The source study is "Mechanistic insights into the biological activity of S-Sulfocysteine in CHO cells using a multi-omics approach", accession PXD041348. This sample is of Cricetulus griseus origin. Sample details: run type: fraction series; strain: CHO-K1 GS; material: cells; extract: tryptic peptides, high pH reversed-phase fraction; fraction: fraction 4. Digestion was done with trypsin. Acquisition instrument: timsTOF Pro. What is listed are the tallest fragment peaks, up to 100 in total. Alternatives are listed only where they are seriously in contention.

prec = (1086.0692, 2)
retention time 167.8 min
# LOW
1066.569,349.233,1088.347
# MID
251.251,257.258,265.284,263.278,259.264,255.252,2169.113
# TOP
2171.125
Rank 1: [TMTpro]-IC[Carbamidomethyl]SLVGMPQPDFSFLR (prob. 60%)
Labelled peaks: 2171.13: precursor